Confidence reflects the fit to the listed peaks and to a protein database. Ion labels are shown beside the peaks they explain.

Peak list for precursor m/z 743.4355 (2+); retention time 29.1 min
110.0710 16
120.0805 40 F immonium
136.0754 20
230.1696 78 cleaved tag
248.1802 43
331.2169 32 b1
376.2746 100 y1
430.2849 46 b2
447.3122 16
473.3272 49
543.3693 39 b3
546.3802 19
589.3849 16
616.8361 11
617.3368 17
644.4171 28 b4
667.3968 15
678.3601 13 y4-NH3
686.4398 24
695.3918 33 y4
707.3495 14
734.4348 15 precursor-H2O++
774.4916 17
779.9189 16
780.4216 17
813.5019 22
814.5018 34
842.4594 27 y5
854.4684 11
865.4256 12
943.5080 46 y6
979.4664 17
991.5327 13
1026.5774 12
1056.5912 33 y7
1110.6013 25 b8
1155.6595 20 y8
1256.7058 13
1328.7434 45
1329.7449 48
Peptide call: [+229.1629]-TVITFGFDK[+229.1629] (99%)
Elemental formula: C65[13C]8H114N12[15N]2O18
Precursor mass error: -5.4 ppm
From protein: Secreted protein (CTHT_0010820, G0S0Q1)
Protein's organism: Chaetomium thermophilum
Neutral mass: 1484.856 Da

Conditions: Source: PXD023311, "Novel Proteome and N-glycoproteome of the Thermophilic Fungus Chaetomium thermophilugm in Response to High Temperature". organism=Thermochaetoides thermophila. For digestion, trypsin was used. The peptide ions were fragmented by HCD; the mass spectrometer was Q Exactive Plus.